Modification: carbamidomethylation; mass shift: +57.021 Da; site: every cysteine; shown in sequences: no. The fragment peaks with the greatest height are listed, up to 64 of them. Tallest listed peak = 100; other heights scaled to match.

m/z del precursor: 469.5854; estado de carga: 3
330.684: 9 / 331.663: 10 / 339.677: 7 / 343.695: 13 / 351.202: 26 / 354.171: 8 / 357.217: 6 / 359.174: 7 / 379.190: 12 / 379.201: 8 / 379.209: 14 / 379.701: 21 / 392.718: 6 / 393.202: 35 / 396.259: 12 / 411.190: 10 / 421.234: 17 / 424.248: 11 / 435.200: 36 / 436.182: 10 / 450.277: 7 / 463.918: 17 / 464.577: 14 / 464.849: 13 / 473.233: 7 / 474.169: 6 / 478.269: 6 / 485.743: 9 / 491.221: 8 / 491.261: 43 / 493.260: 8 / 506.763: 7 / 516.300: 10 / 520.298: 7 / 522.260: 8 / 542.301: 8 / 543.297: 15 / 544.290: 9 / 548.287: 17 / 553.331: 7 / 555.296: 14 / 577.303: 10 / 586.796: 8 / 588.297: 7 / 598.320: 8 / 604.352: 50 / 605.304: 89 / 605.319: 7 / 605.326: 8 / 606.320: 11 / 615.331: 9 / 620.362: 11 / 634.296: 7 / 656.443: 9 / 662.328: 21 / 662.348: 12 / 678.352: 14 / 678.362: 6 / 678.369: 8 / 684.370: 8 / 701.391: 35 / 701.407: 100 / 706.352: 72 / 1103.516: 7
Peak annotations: y6 = 701.407; b5 = 605.304; b6 = 706.352; y5 = 604.352; y4 = 491.261; b3 = 435.200; b7-H2O++ = 393.202; y6++ = 351.202; b4 = 548.287; y8-H2O++ = 421.234; precursor-NH3+++ = 463.918; internal PINVM = 555.296; y10++ = 544.290; y6-NH3 = 684.370; b9-H2O++ = 506.763; y9-NH3++ = 478.269; a6 = 678.362; y7-H2O++ = 392.718
Call: YRDLGTPINVMK
Confidence in the match: 99%
Chemical formula: C62H103N17O18S | Precursor mass error: -3.1 ppm | Explained intensity: 54% | Bonds covered: 7 of 11 | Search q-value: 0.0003 | Protein: Tungsten-containing aldehyde ferredoxin oxidoreductase (NEF87_000184, A0ABY6HK49) | Protein positions: 238-249 | Organism: Candidatus Lokiarchaeum | Observed mass: 1405.734 Da | Order not shown by the fragments: Y1-R2, N9-K12

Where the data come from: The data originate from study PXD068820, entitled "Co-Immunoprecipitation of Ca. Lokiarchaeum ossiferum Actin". Sample organism: Candidatus Lokiarchaeum ossiferum. Experimental condition: material: formaldehyde-crosslinked cell lysate; treatment: IgG beads (control); extract: immunoprecipitation, on-bead digest. The proteins were cleaved with trypsin. What were the spectra measured on? timsTOF HT.